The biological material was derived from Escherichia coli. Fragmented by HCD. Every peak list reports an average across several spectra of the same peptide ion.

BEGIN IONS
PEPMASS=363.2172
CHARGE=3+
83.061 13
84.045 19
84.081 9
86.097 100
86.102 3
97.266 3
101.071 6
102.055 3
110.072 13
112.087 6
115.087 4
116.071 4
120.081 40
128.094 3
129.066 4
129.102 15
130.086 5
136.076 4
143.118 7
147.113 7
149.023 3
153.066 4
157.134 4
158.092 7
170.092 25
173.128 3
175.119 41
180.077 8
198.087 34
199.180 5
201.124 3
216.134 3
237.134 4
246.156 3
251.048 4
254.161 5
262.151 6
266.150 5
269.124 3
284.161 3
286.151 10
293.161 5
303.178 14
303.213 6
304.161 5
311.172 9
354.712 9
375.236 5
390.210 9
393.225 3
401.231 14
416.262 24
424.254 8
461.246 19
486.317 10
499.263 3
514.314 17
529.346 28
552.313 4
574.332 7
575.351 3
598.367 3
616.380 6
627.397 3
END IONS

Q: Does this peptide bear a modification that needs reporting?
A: None to report.

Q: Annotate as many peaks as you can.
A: 175.119 y1 +R; 390.210 y3 +NT; 461.246 y4 +A; 574.332 y5 +L; 254.161 b2 +RP; 401.231 b3 +F; 514.314 b4 +L; 627.397 b5 +L; 158.092 y1-NH3; 237.134 b2-NH3; 486.317 a4; 86.097 imm. L/I; 112.087 imm. R-NH3; 120.081 imm. F

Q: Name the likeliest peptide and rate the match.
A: RPFLLANTR
Estimated confidence: firm, 99%

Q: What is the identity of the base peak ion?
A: The signal at m/z 86.097 corresponds to imm. L/I, namely the immonium ion of leucine or isoleucine.

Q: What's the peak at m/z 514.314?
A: Identity of m/z 514.314: b4 - the first 4 residues (RPFL), charge 1+.